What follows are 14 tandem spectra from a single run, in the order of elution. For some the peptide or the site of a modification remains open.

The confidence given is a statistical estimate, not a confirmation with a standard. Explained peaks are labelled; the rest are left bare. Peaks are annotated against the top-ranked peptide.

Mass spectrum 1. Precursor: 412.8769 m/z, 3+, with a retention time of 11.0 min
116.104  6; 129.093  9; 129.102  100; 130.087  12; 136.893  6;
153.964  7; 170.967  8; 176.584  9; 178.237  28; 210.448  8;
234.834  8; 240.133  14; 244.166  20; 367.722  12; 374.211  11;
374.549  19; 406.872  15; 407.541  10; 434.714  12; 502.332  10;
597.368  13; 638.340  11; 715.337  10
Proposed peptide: no reliable match
Observed mass: 1235.609 Da

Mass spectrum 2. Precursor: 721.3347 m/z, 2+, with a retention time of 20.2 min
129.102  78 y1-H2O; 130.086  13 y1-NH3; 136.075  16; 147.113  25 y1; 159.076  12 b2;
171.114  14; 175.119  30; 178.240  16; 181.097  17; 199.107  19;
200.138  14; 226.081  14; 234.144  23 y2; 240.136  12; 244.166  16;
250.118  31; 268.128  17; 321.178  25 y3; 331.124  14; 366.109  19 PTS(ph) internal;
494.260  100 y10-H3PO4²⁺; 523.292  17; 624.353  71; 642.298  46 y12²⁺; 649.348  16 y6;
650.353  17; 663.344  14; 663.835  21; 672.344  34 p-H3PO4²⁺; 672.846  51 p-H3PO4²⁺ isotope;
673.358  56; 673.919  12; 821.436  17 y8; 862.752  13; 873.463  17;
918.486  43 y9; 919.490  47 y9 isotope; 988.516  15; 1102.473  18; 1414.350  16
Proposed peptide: SAPTS(ph)PTATNISSK
P(correct): 95%
Mass error: +3.5 ppm
Bonds covered: 7 of 13
Observed mass: 1440.655 Da

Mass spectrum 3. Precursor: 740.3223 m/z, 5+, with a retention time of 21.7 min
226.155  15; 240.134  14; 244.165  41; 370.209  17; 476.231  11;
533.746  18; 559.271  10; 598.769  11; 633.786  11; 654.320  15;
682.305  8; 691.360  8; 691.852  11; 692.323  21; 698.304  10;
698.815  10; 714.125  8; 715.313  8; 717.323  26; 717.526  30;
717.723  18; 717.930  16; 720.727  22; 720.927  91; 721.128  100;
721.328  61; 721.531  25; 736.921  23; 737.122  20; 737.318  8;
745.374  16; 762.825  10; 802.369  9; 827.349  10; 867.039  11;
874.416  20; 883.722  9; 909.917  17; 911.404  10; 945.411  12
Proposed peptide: unassigned
Observed mass: 3696.575 Da

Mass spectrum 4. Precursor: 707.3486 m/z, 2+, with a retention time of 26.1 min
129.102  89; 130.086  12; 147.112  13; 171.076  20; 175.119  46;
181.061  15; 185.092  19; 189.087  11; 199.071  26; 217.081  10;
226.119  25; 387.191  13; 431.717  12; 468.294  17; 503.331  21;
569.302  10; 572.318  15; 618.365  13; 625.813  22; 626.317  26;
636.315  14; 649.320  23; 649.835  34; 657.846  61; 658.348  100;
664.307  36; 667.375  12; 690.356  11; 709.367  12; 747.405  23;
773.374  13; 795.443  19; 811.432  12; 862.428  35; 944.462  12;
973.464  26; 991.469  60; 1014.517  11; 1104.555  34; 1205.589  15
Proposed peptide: no confident match
Observed mass: 1412.683 Da

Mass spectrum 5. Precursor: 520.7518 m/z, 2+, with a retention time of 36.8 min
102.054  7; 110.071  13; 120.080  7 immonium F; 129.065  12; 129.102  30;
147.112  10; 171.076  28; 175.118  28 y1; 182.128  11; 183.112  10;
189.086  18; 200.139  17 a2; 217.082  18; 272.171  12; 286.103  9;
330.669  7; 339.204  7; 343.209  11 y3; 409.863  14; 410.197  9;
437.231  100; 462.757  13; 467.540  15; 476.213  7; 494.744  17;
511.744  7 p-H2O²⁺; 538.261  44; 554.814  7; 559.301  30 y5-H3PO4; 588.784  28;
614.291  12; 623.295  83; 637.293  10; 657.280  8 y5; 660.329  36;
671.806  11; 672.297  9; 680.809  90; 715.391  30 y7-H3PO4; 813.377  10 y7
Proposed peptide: QVGVFS(ph)PAR
P(correct): 70%
Observed mass: 1039.489 Da

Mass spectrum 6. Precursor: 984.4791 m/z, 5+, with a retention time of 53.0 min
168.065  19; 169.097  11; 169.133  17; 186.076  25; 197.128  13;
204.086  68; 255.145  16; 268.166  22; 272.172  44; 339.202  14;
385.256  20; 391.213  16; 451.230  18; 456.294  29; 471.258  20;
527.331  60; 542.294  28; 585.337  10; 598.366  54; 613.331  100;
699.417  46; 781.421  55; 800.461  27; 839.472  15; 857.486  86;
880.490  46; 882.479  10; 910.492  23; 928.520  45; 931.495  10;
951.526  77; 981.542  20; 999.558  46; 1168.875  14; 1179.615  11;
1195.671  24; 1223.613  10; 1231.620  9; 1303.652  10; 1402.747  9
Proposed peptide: unknown
Observed mass: 4917.359 Da

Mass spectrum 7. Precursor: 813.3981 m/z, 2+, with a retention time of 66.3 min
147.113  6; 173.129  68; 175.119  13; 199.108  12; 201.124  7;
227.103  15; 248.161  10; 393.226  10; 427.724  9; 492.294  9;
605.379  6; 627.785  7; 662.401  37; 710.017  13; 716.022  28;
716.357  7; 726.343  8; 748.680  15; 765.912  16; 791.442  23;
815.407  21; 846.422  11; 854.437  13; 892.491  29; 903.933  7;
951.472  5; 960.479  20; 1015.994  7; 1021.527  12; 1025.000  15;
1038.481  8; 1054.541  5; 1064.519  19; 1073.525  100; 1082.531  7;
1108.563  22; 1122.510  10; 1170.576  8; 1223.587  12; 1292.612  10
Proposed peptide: unknown
Observed mass: 1624.782 Da

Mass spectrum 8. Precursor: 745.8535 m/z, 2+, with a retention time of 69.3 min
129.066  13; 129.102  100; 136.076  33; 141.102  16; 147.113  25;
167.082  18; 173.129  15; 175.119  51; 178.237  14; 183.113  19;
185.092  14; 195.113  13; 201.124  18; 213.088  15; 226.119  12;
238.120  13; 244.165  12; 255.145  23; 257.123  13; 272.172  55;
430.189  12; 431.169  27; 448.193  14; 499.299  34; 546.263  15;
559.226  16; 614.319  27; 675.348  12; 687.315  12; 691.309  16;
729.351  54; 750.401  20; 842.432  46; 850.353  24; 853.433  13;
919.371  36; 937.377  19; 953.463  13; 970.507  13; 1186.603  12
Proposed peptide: unknown
Observed mass: 1489.692 Da

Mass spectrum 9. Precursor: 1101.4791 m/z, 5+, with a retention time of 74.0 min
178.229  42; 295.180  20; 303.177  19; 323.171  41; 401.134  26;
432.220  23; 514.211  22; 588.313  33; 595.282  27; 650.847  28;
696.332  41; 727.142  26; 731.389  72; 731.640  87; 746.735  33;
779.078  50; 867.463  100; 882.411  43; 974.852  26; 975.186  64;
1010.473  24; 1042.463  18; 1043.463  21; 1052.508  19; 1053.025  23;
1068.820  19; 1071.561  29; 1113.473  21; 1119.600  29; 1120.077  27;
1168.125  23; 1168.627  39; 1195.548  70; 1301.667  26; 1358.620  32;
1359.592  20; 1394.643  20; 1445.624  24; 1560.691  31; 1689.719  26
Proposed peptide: not identified
Observed mass: 5502.359 Da

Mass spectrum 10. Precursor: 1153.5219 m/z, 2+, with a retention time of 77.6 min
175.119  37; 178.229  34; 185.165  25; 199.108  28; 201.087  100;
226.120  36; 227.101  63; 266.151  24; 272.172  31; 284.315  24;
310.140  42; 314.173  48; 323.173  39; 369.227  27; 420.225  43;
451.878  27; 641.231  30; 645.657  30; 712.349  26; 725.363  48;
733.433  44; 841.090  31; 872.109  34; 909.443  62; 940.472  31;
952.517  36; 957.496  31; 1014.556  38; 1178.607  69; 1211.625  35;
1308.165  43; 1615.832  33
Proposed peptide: not identified
Observed mass: 2305.029 Da

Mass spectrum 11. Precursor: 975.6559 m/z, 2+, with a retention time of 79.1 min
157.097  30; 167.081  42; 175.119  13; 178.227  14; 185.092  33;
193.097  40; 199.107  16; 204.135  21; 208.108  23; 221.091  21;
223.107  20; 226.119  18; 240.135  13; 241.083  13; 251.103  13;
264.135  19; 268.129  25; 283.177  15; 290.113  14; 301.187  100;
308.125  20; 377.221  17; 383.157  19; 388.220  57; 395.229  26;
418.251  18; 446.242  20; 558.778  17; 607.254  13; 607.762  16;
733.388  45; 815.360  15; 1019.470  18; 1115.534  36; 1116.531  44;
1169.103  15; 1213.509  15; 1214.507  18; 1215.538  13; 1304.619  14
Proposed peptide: not identified
Observed mass: 1949.297 Da

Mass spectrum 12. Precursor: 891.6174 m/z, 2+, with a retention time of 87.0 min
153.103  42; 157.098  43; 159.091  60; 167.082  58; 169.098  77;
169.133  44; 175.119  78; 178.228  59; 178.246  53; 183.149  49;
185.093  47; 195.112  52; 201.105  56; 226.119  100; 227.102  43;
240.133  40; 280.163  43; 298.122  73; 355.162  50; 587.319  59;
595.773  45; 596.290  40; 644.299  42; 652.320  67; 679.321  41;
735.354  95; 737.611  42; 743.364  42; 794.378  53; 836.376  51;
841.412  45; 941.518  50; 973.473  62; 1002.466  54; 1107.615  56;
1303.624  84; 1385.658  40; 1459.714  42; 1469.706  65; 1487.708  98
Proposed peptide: not identified
Observed mass: 1781.220 Da

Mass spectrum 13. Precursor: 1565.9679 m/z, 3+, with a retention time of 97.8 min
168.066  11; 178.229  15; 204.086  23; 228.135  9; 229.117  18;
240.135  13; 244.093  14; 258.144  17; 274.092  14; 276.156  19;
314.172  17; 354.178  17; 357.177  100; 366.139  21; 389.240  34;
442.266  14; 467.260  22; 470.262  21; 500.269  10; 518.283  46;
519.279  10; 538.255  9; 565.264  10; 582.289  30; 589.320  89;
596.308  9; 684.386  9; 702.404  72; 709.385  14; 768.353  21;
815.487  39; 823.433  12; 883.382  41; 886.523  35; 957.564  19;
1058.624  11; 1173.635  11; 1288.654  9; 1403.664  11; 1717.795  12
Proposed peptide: no peptide assigned
Observed mass: 4694.882 Da

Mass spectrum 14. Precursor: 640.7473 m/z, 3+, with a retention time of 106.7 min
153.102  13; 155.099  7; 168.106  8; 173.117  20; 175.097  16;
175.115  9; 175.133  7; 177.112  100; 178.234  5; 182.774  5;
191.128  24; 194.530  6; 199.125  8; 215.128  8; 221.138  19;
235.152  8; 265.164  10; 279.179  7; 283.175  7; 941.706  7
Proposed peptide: none found
Observed mass: 1919.220 Da

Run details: organism=Mus musculus. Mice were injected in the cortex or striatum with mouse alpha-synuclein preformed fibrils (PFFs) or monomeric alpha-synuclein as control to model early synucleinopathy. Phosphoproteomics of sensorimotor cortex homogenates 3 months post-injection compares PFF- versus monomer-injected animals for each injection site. Conditions of this sample: strain: C57; material: sensorimotor cortex homogenate; treatment: alpha-synuclein preformed fibrils; time: 3 months post-injection; extract: phosphopeptide enrichment (PolyMAC). Protease: trypsin. Measured on Orbitrap Fusion Lumos (HCD).